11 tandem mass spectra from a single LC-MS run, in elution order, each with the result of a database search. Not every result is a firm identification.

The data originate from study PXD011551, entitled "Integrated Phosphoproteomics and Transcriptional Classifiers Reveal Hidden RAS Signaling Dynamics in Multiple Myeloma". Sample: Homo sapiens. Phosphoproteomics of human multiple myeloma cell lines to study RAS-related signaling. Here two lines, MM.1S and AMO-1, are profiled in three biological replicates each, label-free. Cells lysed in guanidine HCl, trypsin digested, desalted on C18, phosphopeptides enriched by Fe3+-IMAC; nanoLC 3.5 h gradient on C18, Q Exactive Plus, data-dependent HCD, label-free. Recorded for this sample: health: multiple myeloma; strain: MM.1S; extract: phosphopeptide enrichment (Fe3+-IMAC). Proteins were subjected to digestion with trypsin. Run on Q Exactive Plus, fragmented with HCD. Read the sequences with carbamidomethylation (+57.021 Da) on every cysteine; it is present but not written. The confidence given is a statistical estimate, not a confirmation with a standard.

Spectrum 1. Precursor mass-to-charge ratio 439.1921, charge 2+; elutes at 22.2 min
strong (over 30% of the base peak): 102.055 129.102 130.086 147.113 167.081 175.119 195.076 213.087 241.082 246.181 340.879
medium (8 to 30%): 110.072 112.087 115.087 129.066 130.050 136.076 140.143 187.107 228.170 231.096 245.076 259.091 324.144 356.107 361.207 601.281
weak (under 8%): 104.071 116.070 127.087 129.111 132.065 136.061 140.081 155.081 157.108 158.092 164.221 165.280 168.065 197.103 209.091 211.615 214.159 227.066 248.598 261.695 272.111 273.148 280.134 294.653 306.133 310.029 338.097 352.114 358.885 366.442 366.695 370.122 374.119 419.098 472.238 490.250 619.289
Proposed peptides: unknown

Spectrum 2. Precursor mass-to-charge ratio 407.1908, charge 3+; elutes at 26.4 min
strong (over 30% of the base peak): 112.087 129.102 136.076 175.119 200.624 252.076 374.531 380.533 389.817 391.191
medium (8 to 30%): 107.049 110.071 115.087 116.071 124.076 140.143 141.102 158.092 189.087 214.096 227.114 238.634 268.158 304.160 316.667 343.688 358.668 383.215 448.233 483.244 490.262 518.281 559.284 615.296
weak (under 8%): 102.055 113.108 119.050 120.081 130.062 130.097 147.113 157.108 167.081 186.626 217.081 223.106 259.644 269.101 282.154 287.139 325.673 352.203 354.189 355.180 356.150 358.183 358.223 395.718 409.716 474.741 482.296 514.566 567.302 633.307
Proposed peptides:
#1 SRRYS(+79.97)VSER	fairly high, 95%
Theoretical neutral mass: 1218.5506 Da; Precursor error: -0.1 ppm; Protein match: Histone-lysine N-methyltransferase 2A (KMT2A, Q03164)
Identified fragments:
mz,ion
175.119,y1
136.076,Imm-Y
391.191,y3
374.531,precursor-98^3+
200.624,b3^2+
112.087,Imm-R-17
316.667,b5-98^2+
158.092,y1-17
559.284,y5-98
189.087,SE-28 internal
304.160,y2
227.114,b2-17
383.215,b3-17
490.262,y4
217.081,SE internal
102.055,Imm-E
157.108,y1-18
282.154,b4^2+
409.716,b7-98^2+

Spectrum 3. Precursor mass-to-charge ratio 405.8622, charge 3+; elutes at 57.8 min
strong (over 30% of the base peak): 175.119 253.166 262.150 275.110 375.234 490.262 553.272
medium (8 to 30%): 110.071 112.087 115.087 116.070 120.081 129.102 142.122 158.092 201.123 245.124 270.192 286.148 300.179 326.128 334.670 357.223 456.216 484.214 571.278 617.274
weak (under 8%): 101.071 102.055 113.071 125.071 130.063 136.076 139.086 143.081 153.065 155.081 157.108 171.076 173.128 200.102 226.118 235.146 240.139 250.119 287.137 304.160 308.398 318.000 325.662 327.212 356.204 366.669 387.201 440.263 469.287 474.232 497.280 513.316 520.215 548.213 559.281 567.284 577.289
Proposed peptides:
#1 LRTS(+79.97)TSDLSR	low, 50%
#2 LRT(+79.97)STSDLSR	very low, 20%
#3 LRTST(+79.97)SDLSR	very low, 15%
#4 LRTSTS(+79.97)DLSR	very low, 10%
Same sequence; the site is what is uncertain.
Protein match: Rho GTPase-activating protein 21 (ARHGAP21, Q5T5U3)
Identified fragments, taking the likeliest candidate:
mz,ion
175.119,y1
262.150,y2
375.234,y3
490.262,y4
253.166,b2-17
158.092,y1-17
112.087,Imm-R-17
245.124,y2-17
270.192,b2
357.223,y3-18
577.289,y5
559.281,y5-18
440.263,b4-98
157.108,y1-18

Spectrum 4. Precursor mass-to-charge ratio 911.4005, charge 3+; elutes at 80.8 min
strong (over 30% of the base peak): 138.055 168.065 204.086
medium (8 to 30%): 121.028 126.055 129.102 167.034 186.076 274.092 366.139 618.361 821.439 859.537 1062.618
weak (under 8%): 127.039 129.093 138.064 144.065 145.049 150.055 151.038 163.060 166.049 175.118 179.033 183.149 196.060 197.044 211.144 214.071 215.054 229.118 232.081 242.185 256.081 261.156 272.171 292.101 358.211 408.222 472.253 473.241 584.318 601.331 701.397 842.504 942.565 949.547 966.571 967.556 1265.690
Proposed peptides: no confident match

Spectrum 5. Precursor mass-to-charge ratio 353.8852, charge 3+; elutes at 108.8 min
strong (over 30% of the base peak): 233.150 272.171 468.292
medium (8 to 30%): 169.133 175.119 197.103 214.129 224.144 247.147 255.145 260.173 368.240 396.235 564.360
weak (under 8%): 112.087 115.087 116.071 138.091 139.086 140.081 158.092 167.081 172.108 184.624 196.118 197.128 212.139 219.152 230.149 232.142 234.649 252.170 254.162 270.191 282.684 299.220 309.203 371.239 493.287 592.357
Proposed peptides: unidentified

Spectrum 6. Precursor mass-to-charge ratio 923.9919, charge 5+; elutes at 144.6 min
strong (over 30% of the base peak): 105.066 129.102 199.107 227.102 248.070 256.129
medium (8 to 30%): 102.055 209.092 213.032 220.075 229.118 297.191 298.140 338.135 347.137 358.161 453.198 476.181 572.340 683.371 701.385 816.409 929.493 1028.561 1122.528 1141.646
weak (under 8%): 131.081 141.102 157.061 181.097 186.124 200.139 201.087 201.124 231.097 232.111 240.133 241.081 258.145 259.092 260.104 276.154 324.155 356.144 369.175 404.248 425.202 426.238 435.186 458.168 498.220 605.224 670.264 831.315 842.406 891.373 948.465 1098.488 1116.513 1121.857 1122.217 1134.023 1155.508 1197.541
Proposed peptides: no reliable match

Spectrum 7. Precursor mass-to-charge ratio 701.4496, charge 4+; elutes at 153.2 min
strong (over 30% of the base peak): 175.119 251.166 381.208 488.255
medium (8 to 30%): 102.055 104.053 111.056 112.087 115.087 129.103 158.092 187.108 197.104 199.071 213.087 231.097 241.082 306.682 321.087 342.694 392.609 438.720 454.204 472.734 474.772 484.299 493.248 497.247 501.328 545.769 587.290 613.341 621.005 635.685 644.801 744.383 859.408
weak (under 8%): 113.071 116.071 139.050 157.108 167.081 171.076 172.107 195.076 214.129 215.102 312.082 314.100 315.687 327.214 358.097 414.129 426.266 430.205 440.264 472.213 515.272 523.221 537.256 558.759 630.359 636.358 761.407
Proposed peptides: no reliable match

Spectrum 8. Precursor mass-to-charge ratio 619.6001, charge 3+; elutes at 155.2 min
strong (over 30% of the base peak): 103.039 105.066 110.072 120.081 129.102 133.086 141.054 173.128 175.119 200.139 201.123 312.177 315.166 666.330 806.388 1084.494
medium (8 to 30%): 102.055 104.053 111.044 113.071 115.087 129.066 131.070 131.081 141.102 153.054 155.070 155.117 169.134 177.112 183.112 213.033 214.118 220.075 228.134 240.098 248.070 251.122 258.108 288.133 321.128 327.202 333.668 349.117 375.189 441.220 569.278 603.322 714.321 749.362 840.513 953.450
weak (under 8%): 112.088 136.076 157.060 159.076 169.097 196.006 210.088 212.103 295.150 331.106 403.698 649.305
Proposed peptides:
#1 SCTVNIMFGT(+79.97)PQEHR	high, 99%
Theoretical neutral mass: 1855.7747 Da; Precursor error: +2.1 ppm; Protein match: Nuclear receptor coactivator 5 (NCOA5, Q9HCD5)
Identified fragments:
mz,ion
175.119,y1
120.081,Imm-F
666.330,y5
806.388,y7-98
315.166,TVN internal
312.177,y2
110.072,Imm-H
1084.494,y9-98
248.070,b2
953.450,y8-98
104.053,Imm-M
102.055,Imm-E
375.189,y6-98^2+
333.668,y5^2+
749.362,y6-98
441.220,y3
569.278,y4
327.202,VNI internal
220.075,a2
349.117,b3
403.698,y7-98^2+
112.088,Imm-R-17
331.106,b3-18
649.305,y5-17
295.150,y2-17

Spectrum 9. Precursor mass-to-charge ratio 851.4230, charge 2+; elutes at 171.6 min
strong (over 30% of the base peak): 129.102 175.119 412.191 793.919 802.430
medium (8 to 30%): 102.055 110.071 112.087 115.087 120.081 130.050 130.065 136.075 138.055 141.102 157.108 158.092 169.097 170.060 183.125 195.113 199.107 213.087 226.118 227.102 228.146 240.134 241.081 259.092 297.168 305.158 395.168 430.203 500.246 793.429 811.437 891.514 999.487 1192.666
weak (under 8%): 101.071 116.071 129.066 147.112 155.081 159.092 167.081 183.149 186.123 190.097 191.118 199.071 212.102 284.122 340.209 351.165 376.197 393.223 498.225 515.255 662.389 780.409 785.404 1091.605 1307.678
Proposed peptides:
#1 RAS(+79.97)DTSLTQGIVAFR	high, 99%
Theoretical neutral mass: 1700.8247 Da; Precursor error: +4.0 ppm; Protein match: Serine/threonine-protein kinase SIK2 (SIK2, Q9H0K1)
Identified fragments:
mz,ion
802.430,precursor-98^2+
175.119,y1
412.191,b4-98
1192.666,y11
120.081,Imm-F
297.168,b3-98
228.146,b2
112.087,Imm-R-17
158.092,y1-17
305.158,y2-17
891.514,y8
500.246,b10-98^2+
999.487,b10-98
157.108,y1-18
376.197,y3-17
1091.605,y10
393.223,y3
101.071,Imm-Q
1307.678,y12
662.389,y6

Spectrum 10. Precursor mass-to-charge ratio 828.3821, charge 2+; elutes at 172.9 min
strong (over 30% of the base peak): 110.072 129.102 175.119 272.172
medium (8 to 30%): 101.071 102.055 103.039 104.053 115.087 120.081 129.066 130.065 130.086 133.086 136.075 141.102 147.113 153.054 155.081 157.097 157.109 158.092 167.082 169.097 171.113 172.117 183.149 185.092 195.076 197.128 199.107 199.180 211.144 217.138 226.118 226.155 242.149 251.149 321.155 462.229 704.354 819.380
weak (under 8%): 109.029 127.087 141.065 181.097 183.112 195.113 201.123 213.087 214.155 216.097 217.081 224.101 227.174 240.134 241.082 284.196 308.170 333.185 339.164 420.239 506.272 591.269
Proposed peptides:
#1 ILGADT(+79.97)SVDLEETGR	low, 60%
#2 ILGADTS(+79.97)VDLEETGR	low, 40%
Same sequence; the site is what is uncertain.
Protein match: ATP synthase F(1) complex subunit alpha, mitochondrial (ATP5F1A, P25705)
Identified fragments, taking the likeliest candidate:
mz,ion
175.119,y1
102.055,Imm-E
199.180,a2
704.354,y6
819.380,y7
158.092,y1-17
157.109,y1-18
462.229,y4
284.196,b3
591.269,y5
227.174,b2
333.185,y3

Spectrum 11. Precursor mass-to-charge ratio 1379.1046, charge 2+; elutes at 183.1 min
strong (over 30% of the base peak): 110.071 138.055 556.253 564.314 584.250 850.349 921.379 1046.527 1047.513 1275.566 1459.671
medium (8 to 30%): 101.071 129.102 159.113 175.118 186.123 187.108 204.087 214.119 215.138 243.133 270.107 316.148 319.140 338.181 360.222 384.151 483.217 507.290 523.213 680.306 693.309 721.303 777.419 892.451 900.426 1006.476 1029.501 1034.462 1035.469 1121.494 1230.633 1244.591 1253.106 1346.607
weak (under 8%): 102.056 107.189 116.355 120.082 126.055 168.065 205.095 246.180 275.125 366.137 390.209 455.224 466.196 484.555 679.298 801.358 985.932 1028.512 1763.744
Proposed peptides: no reliable match